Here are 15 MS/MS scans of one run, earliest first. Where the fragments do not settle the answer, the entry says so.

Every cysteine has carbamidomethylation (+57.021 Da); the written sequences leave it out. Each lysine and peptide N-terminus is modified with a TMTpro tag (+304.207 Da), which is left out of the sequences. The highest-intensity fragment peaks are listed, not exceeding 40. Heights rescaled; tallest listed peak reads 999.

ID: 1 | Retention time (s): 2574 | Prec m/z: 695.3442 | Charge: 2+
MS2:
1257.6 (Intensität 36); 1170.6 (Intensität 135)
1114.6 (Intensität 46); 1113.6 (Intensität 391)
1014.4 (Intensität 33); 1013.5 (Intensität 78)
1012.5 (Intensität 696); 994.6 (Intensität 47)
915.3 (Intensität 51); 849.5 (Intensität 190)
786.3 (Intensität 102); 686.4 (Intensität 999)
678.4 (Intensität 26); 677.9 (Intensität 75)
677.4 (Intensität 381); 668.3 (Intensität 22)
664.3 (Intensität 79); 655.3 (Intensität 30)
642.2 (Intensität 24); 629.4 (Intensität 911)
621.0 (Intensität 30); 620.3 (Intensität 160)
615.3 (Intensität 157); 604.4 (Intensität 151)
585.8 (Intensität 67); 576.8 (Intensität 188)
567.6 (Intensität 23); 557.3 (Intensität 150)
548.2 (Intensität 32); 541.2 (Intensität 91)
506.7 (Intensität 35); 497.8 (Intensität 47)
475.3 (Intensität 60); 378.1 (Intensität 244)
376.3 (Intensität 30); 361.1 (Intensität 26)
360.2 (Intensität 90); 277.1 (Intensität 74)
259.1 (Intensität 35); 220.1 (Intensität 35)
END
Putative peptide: AVESGTYTGSN (confidence 0.99)
Calculated monoisotopic mass: 1388.6744 Da | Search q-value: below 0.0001 | Protein's organism: Streptomyces formicae
Explained peaks:
y2+: 220.1
y3-H2O+: 259.1
y3+: 277.1
y4-H2O+: 360.2
b1+: 376.3
y4+: 378.1
b2+: 475.3
y5+: 541.2
b3+: 604.4
y6+: 642.2
p-H2O++: 686.4
y8+: 786.3
b6+: 849.5
y9+: 915.3
b7-H2O+: 994.6
b7+: 1012.5
b7+ M+1: 1013.5
b8+: 1113.6
b8+ M+1: 1114.6
b9+: 1170.6
b10+: 1257.6

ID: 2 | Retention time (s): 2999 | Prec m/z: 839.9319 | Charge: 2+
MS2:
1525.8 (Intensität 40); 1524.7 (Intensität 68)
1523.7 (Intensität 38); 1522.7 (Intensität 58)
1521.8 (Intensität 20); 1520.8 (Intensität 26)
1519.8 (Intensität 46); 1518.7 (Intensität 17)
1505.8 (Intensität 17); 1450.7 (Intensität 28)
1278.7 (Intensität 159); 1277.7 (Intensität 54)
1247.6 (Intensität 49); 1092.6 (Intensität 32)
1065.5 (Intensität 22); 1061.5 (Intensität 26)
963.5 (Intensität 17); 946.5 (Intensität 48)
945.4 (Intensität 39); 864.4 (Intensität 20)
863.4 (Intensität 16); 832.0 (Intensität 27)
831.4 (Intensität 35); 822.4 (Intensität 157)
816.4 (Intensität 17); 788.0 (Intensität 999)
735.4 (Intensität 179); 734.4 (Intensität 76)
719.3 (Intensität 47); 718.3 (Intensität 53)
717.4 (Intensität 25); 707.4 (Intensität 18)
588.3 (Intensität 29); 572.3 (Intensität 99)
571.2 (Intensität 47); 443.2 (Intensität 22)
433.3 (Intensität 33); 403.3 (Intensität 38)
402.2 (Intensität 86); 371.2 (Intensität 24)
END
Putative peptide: QSVDEVEADGVAR (confidence 0.90)
Calculated monoisotopic mass: 1677.8494 Da | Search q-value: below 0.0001 | Protein's organism: Streptomyces formicae
Explained peaks:
y4+: 402.2
b1+: 433.3
y6+: 588.3
b4+: 734.4
y8+: 816.4
b5+: 863.4
b9+: 1277.7

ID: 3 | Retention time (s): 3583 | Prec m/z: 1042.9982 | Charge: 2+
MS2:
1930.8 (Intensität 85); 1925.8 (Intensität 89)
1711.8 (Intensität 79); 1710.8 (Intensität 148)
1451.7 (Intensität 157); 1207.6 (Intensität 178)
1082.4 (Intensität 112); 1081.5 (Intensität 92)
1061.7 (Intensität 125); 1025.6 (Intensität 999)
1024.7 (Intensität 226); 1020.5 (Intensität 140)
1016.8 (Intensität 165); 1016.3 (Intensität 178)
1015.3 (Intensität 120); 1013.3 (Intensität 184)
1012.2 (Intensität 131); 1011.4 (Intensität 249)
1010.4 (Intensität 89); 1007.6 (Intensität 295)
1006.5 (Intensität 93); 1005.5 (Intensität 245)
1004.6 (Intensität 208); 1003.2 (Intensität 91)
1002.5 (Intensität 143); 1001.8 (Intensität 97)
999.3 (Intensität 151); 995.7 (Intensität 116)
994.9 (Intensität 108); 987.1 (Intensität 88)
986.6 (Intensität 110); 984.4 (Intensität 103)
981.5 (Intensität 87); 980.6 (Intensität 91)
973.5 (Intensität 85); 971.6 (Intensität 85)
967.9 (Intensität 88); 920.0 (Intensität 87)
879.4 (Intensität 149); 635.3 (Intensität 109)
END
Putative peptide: ASGDEDSDSNITVDLSR (confidence 0.90)
Calculated monoisotopic mass: 2083.9830 Da | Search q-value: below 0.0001 | Protein's organism: Streptomyces formicae
Explained peaks:
b4+: 635.3
b6+: 879.4
y9+: 1004.6
b8+: 1081.5
b14+: 1710.8
b14+ M+1: 1711.8

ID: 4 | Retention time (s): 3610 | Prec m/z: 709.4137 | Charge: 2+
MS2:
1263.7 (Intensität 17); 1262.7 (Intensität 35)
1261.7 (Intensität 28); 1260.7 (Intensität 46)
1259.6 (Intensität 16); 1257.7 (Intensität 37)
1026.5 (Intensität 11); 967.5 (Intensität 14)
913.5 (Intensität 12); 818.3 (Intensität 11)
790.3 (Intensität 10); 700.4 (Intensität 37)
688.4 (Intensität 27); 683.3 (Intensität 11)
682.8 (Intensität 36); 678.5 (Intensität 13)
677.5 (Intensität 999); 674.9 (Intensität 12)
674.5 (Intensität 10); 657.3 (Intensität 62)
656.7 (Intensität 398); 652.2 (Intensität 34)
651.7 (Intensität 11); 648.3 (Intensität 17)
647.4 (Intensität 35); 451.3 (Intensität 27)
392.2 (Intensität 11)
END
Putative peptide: SLSDM[Oxidation]LK (confidence 0.85); or another sequence or form (confidence 0.15)
Calculated monoisotopic mass: 1416.8143 Da | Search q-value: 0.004 | Protein's organism: Streptomyces formicae
Explained peaks:
b1+: 392.2
y1+: 451.3
p-H2O++: 700.4
b6+: 967.5

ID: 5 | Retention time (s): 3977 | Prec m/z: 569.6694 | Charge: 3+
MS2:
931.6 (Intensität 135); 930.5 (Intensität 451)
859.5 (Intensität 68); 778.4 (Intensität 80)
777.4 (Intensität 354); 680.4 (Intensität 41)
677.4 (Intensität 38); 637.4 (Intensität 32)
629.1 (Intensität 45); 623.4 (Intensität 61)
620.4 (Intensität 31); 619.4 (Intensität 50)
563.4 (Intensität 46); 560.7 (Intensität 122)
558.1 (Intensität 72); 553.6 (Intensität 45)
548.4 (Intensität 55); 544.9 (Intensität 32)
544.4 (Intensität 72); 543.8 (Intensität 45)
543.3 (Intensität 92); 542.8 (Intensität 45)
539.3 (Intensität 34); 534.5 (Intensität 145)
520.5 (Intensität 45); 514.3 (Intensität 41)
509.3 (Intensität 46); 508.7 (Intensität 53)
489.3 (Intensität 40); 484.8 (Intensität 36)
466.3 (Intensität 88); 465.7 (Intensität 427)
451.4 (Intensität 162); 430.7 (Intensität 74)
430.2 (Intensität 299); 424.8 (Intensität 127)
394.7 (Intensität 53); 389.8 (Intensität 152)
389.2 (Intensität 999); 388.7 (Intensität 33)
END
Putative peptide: GVIDVAAPGGDK (confidence 0.99)
Calculated monoisotopic mass: 1705.9860 Da | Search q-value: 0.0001 | Protein's organism: Streptomyces formicae
Explained peaks:
y5++: 389.2
y6++: 424.8
b6++: 430.2
y1+: 451.4
b7++: 465.7
b8++: 514.3
b9++: 543.3
y2-H2O+: 548.4
y3+: 623.4
y4+: 680.4
y5+: 777.4
y5+ M+1: 778.4
b6+: 859.5
b7+: 930.5
b7+ M+1: 931.6

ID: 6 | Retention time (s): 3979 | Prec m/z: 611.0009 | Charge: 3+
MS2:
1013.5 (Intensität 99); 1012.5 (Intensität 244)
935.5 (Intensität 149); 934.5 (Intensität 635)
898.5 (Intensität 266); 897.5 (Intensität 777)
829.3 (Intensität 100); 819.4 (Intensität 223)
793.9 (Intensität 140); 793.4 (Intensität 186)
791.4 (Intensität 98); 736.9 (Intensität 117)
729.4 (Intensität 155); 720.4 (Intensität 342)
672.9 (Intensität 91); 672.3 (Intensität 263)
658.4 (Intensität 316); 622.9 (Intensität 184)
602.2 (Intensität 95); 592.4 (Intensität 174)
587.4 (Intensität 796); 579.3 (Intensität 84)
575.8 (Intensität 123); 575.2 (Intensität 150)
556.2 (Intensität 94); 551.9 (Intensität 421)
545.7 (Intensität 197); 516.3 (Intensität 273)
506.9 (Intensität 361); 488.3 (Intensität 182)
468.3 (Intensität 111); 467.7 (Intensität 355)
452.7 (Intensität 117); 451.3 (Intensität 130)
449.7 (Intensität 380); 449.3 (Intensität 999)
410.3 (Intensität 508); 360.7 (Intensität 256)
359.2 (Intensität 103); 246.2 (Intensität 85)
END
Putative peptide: TGEQVDPAAAVELAR (confidence 0.99)
Calculated monoisotopic mass: 1829.9808 Da | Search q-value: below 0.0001 | Protein's organism: Streptomyces formicae
Explained peaks:
y2+: 246.2
y3+: 359.2
b5++: 410.3
y9++: 449.3
b6++: 467.7
y4+: 488.3
y10++: 506.9
b7++: 516.3
b8++: 551.9
y11++: 556.2
y5+: 587.4
b3+: 592.4
b10++: 622.9
y6+: 658.4
b11++: 672.3
b4+: 720.4
y7+: 729.4
b12++: 736.9
a5+: 791.4
b13++: 793.4
b5+: 819.4
y9+: 897.5
y9+ M+1: 898.5
b6+: 934.5
b6+ M+1: 935.5
y10+: 1012.5

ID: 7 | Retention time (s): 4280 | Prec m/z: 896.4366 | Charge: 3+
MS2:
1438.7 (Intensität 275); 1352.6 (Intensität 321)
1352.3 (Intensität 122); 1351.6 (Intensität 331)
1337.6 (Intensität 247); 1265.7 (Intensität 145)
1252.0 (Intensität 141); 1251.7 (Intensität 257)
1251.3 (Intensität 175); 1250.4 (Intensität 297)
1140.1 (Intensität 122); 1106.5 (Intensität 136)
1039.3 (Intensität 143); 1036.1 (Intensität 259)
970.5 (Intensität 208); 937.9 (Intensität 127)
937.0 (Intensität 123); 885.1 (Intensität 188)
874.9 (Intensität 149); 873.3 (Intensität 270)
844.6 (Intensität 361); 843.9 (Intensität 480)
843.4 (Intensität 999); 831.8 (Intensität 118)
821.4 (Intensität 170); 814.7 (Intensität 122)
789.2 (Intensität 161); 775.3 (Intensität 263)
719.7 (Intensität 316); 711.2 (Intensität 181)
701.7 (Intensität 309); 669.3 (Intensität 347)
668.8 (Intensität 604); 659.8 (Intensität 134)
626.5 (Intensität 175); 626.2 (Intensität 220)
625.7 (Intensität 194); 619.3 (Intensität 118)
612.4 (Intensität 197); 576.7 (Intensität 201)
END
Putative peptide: EGYEGTGPGAITPDGCAVELYAR (confidence 0.60); or another sequence or form (confidence 0.40)
Explained peaks:
y11++: 625.7
b11-H2O++: 659.8
b11++: 668.8
b12++: 719.7
y7+: 821.4
a7+: 970.5
b20++: 1140.1
y12+: 1351.6

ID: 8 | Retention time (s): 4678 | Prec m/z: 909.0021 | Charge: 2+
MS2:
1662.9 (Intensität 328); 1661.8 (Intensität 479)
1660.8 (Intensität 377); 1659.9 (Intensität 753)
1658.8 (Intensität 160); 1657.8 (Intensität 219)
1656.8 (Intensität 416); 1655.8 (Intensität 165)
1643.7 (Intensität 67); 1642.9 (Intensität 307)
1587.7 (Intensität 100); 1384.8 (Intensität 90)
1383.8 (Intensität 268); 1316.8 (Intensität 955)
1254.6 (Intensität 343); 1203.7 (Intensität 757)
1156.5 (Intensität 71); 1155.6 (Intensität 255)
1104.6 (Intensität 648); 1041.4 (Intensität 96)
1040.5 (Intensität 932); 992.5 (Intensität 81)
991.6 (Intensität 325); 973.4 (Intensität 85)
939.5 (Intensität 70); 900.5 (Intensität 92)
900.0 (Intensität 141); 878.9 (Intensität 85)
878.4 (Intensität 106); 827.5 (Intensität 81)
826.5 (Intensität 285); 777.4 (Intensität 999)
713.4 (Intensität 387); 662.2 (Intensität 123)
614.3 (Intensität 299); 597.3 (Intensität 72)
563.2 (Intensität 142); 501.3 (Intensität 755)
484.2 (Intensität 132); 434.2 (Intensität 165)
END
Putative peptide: EEVDTLIVIPNDR (confidence 0.99)
Calculated monoisotopic mass: 1815.9903 Da | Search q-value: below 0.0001 | Protein's organism: Streptomyces formicae
Explained peaks:
b1+: 434.2
y4-NH3+: 484.2
y4+: 501.3
b2+: 563.2
y5-NH3+: 597.3
y5+: 614.3
b3+: 662.2
y6+: 713.4
b4+: 777.4
y7+: 826.5
y7+ M+1: 827.5
b5+: 878.4
p-H2O++: 900.0
y8+: 939.5
b6-H2O+: 973.4
b6+: 991.6
b6+ M+1: 992.5
y9+: 1040.5
y9+ M+1: 1041.4
b7+: 1104.6
y10+: 1155.6
y10+ M+1: 1156.5
b8+: 1203.7
y11+: 1254.6
b9+: 1316.8
y12+: 1383.8
y12+ M+1: 1384.8
b12+: 1642.9
b12+ M+1: 1643.7

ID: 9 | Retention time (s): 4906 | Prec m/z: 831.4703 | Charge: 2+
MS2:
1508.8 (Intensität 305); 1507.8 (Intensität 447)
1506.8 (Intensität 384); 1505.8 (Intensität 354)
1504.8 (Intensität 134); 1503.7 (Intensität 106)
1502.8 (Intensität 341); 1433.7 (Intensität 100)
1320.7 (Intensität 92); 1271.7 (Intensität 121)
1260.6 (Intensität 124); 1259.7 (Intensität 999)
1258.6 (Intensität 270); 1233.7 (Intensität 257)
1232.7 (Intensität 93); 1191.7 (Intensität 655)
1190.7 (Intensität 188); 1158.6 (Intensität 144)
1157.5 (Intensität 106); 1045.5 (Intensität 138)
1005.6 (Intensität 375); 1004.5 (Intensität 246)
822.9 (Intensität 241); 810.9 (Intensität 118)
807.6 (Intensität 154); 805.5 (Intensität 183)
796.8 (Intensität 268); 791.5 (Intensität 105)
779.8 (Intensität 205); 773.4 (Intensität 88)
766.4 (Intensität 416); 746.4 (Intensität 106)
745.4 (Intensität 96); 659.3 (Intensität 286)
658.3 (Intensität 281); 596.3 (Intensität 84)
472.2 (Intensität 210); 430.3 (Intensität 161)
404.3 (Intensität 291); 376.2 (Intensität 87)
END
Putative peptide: SILSAIDVESPAR (confidence 0.90)
Calculated monoisotopic mass: 1660.9320 Da | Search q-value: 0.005 | Protein's organism: Streptomyces formicae
Explained peaks:
y4+: 430.3
y6+: 658.3
y7+: 773.4
b7+: 1004.5
y11+: 1157.5
b9+: 1232.7

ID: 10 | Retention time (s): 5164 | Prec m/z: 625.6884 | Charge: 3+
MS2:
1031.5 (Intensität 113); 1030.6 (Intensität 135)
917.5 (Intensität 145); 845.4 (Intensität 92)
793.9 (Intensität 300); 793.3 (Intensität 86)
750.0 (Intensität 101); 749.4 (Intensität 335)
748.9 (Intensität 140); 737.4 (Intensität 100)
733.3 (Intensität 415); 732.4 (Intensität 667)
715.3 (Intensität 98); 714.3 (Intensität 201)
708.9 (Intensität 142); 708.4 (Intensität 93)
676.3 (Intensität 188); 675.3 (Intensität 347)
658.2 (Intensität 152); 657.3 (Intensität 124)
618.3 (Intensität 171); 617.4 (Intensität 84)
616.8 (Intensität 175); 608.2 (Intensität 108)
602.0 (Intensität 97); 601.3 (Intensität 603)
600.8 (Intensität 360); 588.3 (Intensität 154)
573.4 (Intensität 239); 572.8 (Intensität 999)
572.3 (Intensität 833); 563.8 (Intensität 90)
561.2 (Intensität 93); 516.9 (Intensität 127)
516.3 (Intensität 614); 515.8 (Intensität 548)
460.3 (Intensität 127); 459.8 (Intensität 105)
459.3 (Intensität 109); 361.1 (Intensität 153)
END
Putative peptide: VLDGVELIGGGTVADR (confidence 0.99)
Calculated monoisotopic mass: 1874.0434 Da | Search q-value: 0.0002 | Protein's organism: Streptomyces formicae
Explained peaks:
y3+: 361.1
y4+: 460.3
b7++: 515.8
y5+: 561.2
b8++: 572.8
b9++: 601.3
y6+: 618.3
y7-H2O+: 657.3
b11++ or y7-NH3+: 658.2
y7+: 675.3
y7+ M+1: 676.3
b12++: 708.4
y8-H2O+: 714.3
y8-H2O+ M+1: 715.3
y8+: 732.4
y8+ M+1: 733.3
b13-H2O++: 748.9
b14++: 793.9
y9+: 845.4
b6+: 917.5
b7+: 1030.6
b7+ M+1: 1031.5

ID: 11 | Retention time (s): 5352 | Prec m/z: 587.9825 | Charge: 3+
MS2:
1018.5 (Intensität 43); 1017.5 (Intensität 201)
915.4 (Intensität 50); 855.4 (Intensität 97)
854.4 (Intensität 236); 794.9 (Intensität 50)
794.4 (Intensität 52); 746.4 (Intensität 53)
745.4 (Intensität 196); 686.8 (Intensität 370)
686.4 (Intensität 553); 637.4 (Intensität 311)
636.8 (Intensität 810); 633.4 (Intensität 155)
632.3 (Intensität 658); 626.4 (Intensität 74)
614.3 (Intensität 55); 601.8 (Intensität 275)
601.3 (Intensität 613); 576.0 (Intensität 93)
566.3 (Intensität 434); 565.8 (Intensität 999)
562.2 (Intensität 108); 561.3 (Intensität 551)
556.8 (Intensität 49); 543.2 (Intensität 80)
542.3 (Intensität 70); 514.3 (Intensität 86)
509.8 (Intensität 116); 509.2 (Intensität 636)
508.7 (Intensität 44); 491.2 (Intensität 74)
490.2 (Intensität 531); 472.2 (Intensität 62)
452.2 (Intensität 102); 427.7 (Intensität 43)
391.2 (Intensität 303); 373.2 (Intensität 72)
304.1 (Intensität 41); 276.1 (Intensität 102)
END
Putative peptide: YSALDYLAAVDTR (confidence 0.99)
Calculated monoisotopic mass: 1760.9270 Da | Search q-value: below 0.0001 | Protein's organism: Streptomyces formicae
Explained peaks:
y2+: 276.1
y3+: 391.2
b5++: 427.7
y4-H2O+: 472.2
y4+: 490.2
y4+ M+1: 491.2
b6++: 509.2
y5-H2O+: 543.2
b7-H2O++: 556.8
y5+: 561.3
y5+ M+1: 562.2
b7++: 565.8
b8++: 601.3
y6-H2O+: 614.3
b3+: 626.4
y6+: 632.3
y6+ M+1: 633.4
b9++: 636.8
b10++: 686.4
y7+: 745.4
y7+ M+1: 746.4
b12++: 794.4
b5+: 854.4
b5+ M+1: 855.4
b6+: 1017.5
b6+ M+1: 1018.5

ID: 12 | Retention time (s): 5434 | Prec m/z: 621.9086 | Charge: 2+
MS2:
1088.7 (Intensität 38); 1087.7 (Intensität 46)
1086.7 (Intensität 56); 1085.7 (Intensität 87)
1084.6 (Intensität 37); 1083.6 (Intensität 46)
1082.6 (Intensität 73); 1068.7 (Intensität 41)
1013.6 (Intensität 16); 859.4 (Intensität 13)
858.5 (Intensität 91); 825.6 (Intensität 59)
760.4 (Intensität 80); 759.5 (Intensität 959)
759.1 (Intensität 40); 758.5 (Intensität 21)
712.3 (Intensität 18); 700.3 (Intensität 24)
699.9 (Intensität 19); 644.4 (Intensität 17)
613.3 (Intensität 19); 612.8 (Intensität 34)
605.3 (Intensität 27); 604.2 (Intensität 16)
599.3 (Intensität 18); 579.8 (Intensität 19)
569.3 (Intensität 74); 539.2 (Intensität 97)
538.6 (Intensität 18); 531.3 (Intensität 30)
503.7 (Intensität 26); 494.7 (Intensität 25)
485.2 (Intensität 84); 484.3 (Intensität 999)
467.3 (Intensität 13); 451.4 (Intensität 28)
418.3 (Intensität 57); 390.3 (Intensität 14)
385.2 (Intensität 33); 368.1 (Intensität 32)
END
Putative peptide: LLLDVPIR (confidence 0.99)
Calculated monoisotopic mass: 1241.8032 Da | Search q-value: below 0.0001 | Protein's organism: Streptomyces formicae
Explained peaks:
y3-NH3+: 368.1
y3+: 385.2
a1+: 390.3
b1+: 418.3
y4+: 484.3
y4+ M+1: 485.2
b2+: 531.3
b4+: 759.5
b4+ M+1: 760.4
y7+: 825.6
b5+: 858.5
b5+ M+1: 859.4
b7+: 1068.7

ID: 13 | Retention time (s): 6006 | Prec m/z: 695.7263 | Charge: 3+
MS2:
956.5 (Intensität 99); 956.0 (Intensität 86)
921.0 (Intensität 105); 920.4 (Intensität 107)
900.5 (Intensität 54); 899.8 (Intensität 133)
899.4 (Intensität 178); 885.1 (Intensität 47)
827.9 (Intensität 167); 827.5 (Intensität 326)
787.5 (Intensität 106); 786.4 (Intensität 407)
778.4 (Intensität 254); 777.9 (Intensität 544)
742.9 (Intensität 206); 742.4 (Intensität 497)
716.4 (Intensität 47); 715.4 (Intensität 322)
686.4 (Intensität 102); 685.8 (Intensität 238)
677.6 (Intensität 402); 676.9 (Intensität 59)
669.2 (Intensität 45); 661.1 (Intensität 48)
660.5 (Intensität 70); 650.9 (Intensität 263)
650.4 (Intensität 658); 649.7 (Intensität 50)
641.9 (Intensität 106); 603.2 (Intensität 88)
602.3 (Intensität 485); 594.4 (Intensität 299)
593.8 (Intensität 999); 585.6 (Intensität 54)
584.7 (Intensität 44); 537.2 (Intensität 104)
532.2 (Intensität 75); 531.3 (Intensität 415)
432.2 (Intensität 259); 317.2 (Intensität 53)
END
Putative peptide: GSGPGLEGNLLALAVDAAR (confidence 0.99)
Calculated monoisotopic mass: 2084.1551 Da | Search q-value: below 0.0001 | Protein's organism: Streptomyces formicae
Explained peaks:
y3+: 317.2
y4+: 432.2
y5+: 531.3
y5+ M+1: 532.2
b9++: 537.2
b10-H2O++: 584.7
b10++: 593.8
y6+: 602.3
y6+ M+1: 603.2
b11++: 650.4
b5+: 660.5
b12-H2O++: 676.9
b12++: 685.8
y7+: 715.4
y7+ M+1: 716.4
b14++: 777.9
y8+: 786.4
y8+ M+1: 787.5
b15++: 827.5
b16++: 885.1
y9+: 899.4
b17++: 920.4
b18++: 956.5

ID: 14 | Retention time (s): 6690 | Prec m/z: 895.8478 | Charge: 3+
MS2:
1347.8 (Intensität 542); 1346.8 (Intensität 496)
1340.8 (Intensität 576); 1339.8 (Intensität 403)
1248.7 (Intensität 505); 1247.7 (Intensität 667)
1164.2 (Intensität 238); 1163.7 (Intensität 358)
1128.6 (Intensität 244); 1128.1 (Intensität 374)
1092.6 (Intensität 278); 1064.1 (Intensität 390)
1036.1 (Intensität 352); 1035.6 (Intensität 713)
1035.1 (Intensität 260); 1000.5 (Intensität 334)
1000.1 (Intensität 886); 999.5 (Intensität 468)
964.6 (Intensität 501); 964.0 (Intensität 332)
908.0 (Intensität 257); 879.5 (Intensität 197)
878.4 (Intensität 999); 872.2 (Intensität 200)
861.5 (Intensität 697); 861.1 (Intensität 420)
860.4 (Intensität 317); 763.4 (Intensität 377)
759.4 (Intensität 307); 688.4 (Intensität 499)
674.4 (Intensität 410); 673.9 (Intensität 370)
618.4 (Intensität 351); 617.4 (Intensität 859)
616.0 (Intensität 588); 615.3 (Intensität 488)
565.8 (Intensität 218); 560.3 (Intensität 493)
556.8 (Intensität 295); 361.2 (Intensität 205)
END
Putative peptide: TDLIQATTVVPSVLALAAGGAAWR (confidence 0.90)
Calculated monoisotopic mass: 2684.5186 Da | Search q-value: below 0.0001 | Protein's organism: Streptomyces formicae
Explained peaks:
y2+: 361.2
y5+: 560.3
y6+: 617.4
y6+ M+1: 618.4
y7+: 688.4
y8+: 759.4
b14++: 872.2
b15++: 908.0
b16++: 964.6
b17++: 1000.1
b18++: 1035.6
b20++: 1092.6
b21++: 1128.1
b9+: 1247.7
b9+ M+1: 1248.7
y14+: 1339.8
b10+: 1346.8

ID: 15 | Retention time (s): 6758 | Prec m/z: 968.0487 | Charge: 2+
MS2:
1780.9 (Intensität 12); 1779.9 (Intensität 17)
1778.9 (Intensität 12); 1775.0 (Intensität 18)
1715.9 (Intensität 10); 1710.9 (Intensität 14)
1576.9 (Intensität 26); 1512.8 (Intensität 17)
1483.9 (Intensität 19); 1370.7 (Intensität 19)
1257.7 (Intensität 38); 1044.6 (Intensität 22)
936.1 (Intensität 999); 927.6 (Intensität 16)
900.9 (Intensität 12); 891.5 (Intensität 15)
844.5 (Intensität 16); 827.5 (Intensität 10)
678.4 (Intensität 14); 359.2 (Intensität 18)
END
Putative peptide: M[Oxidation]LINVAETVVADALR (confidence 0.90)
Calculated monoisotopic mass: 1934.0831 Da | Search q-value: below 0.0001 | Protein's organism: Streptomyces formicae
Explained peaks:
y3+: 359.2
b3+: 678.4
y8-NH3+: 827.5
b5+: 891.5
y10+: 1044.6
y12+: 1257.7
b12+: 1576.9

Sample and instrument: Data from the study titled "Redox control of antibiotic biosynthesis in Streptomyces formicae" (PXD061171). The sample material stems from Streptomyces formicae. Proteolysis: trypsin. Tandem mass spectra were obtained on Orbitrap Eclipse by means of CID fragmentation. MS2 resolution: low (0.5 m/z tolerance).